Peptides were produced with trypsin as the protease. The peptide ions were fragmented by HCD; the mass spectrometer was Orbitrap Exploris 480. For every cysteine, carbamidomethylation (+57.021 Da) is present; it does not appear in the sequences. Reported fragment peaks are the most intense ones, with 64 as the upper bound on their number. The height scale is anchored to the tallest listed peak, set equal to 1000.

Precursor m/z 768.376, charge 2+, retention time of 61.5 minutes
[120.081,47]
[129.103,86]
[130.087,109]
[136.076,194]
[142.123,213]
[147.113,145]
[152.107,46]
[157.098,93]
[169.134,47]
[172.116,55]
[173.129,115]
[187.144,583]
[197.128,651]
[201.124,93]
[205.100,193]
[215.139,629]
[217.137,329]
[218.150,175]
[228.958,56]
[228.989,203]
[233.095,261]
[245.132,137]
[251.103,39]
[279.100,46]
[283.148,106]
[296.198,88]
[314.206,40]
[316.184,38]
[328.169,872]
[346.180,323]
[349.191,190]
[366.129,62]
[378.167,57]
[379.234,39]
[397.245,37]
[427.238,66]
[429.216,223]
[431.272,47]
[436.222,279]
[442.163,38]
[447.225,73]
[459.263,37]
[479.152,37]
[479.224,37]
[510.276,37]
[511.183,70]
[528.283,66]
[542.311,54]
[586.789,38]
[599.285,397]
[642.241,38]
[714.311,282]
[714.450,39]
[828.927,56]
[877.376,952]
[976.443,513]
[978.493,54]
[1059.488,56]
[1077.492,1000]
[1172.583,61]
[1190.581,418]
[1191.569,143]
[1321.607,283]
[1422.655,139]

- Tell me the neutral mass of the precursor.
  1534.737 Da = 2 × (m/z − 1.00728).

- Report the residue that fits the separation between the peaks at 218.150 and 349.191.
  They sit 131.041 apart, and that matches methionine (M) (residue mass 131.040).

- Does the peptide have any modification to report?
  The answer is no.

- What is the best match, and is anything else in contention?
  ITMLTVYDYSMAK (confidence 0.99)

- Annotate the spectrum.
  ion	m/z
y9+	1077.492
y7+	877.376
b3-H2O+	328.169
b2-H2O+	197.128
b2+	215.139
a2+	187.144
y8+	976.443
y10+	1190.581
y5+	599.285
internal ML-CO	217.137
b3+	346.180
y11+	1321.607
y6+	714.311
y4+	436.222
internal TM	233.095
Imm-Y	136.076
internal TM-CO	205.100
y3+	349.191
y2+	218.150
y1+	147.113
y12+	1422.655
internal ML	245.132
y1-NH3+	130.087
y2-NH3+	201.124
internal LTV-H2O	296.198
y1-H2O+	129.103
internal TMLT	447.225
internal DYS	366.129
internal VYD	378.167
y9-H2O+	1059.488
a4+	431.272
internal LTV	314.206
internal YS	251.103
internal YDY	442.163
y10-H2O++	586.789
b4+	459.263